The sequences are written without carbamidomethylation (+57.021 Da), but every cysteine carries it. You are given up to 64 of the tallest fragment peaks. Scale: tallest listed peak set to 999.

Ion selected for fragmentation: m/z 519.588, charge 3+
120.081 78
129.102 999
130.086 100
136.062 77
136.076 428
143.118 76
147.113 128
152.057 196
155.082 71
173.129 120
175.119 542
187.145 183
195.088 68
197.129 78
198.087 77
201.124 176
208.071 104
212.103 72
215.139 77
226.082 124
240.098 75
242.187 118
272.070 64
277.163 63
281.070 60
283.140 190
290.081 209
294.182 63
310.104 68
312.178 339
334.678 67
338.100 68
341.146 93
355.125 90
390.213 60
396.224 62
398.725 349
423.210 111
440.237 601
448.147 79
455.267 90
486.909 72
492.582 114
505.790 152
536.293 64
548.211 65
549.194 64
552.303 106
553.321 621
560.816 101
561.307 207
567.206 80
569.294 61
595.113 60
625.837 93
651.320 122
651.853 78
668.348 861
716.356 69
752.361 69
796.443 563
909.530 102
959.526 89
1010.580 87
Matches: {"(carb)-N(deam)MEQTIKDLQHR": "95%"}
Chemical formula: C63H105N21O23S; Monoisotopic mass: 1555.7413 Da; Bonds covered: 9 of 11; Neutral mass: 1555.742 Da; Order not shown by the fragments: N1-M2, E3-Q4
Fragment assignments:
175.119 → y1
312.178 → y2
440.237 → y3
553.321 → y4
277.163 → y4++
668.348 → y5
334.678 → y5++
796.443 → y6
398.725 → y6++
909.530 → y7
455.267 → y7++
1010.580 → y8
505.790 → y8++
290.081 → b2
423.210 → y3-NH3
536.293 → y4-NH3
651.320 → y5-NH3
390.213 → y6-NH3++
560.816 → y9-H2O++
561.307 → y9-NH3++
272.070 → b2-H2O
187.145 → int TI-CO
197.129 → int TI-H2O
215.139 → int TI
242.187 → int IK

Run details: Sampled organism(s): Homo sapiens. Experimental condition: clinical group: histologically normal; time: fetal; material: heart; extract: basic reversed-phase peptide fractionation; method: basic reversed-phase fractionation, LTQ Orbitrap Elite; fraction: 18. Protein cleavage by trypsin. The spectra were recorded with HCD fragmentation.